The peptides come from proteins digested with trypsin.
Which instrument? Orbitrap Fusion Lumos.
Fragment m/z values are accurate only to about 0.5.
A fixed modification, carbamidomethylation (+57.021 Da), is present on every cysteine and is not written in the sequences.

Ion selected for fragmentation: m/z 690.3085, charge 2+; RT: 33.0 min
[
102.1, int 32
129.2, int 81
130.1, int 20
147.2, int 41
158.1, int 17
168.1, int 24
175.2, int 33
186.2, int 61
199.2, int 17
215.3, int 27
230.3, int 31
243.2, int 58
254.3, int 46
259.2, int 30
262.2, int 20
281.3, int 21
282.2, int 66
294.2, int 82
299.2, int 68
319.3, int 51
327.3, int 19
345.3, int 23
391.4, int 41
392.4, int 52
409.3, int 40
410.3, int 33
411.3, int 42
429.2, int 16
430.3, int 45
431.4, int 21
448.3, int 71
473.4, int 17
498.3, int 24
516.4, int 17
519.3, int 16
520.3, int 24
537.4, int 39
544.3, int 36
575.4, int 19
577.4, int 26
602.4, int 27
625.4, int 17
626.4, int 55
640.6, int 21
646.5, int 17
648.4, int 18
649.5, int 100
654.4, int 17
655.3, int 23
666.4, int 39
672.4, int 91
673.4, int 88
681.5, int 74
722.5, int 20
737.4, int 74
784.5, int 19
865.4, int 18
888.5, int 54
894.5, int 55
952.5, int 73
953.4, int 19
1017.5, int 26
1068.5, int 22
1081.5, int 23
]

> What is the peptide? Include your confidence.
- QGLESQAEQDM(+15.99)K - very strong

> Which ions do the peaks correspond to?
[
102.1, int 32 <?>
129.2, int 81 <y1-H2O>
130.1, int 20 <?>
147.2, int 41 <y1>
158.1, int 17 <a2>
168.1, int 24 <b2-H2O>
175.2, int 33 <?>
186.2, int 61 <b2>
199.2, int 17 <?>
215.3, int 27 <?>
230.3, int 31 <?>
243.2, int 58 <?>
254.3, int 46 <?>
259.2, int 30 <?>
262.2, int 20 <?>
281.3, int 21 <b3-H2O>
282.2, int 66 <b3-NH3>
294.2, int 82 <y2>
299.2, int 68 <b3>
319.3, int 51 <?>
327.3, int 19 <?>
345.3, int 23 <?>
391.4, int 41 <?>
392.4, int 52 <?>
409.3, int 40 <y3>
410.3, int 33 <?>
411.3, int 42 <b4-NH3>
429.2, int 16 <?>
430.3, int 45 <?>
431.4, int 21 <?>
448.3, int 71 <?>
473.4, int 17 <?>
498.3, int 24 <b5-NH3>
516.4, int 17 <?>
519.3, int 16 <y4-H2O>
520.3, int 24 <y4-NH3>
537.4, int 39 <y4>
544.3, int 36 <?>
575.4, int 19 <?>
577.4, int 26 <?>
602.4, int 27 <?>
625.4, int 17 <b6-H2O>
626.4, int 55 <y11^2>
640.6, int 21 <?>
646.5, int 17 <?>
648.4, int 18 <y5-H2O>
649.5, int 100 <?>
654.4, int 17 <?>
655.3, int 23 <?>
666.4, int 39 <y5>
672.4, int 91 <?>
673.4, int 88 <?>
681.5, int 74 <p-H2O^2>
722.5, int 20 <?>
737.4, int 74 <y6>
784.5, int 19 <?>
865.4, int 18 <y7>
888.5, int 54 <?>
894.5, int 55 <?>
952.5, int 73 <y8>
953.4, int 19 <y8 13C>
1017.5, int 26 <?>
1068.5, int 22 <b10-H2O>
1081.5, int 23 <y9>
]

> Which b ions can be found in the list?
b2 and b3.